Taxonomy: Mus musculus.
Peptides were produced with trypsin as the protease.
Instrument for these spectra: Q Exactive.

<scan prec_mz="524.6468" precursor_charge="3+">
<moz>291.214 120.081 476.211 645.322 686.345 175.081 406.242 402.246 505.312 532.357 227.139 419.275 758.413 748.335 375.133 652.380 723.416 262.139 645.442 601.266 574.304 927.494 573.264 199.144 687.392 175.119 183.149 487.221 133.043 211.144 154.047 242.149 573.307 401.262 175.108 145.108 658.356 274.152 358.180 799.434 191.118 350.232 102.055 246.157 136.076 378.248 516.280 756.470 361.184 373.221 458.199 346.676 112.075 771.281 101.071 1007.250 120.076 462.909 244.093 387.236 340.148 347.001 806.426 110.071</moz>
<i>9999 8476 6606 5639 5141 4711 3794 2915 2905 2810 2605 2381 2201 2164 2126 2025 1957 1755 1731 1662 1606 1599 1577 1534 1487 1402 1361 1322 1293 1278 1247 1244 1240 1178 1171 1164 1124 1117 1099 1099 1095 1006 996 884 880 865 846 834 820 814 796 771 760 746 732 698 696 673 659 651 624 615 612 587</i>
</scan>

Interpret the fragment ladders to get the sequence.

Precursor record: m/z 524.6468 | charge 3+ | neutral mass 1570.919 Da.

y ladder from the C-terminus, baseline water + proton = 19.018:
y1 291.214: +272.196 = K(+144.10)
y2 419.275: +128.061 = Q
y3 532.357: +113.082 = L/I
y4 645.442: +113.085 = L/I
Remaining mass between the last y ion and MH+: 926.48 = a stretch of undetermined residues

Reading from the N-terminal end, the b series starts at a proton (1.007):
b1 246.157: +245.150 = T with the terminal +144.10
b2 361.184: +115.027 = D
b3 476.211: +115.027 = D
b4 573.264: +97.053 = P
b5 686.345: +113.081 = L/I
b6 799.434: +113.089 = L/I
b7 927.494: +128.060 = Q

Peptide matched to the spectrum: [+144.1021]-TDDPLLQLLQK[+144.1021], computed mass 1570.917 Da. Telling L from I takes more than these masses.

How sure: confident
Peaks accounted for: 101.07 immonium Q | 145.11 tag ion | 246.16 b1 | 291.21 y1 | 361.18 b2 | 401.26 y2-H2O | 402.25 y2-NH3 | 419.28 y2 | 458.20 b3-H2O | 476.21 b3 | 532.36 y3 | 573.26 b4 | 645.44 y4 | 658.36 a5 | 686.35 b5 | 756.47 y5-NH3 | 799.43 b6 | 927.49 b7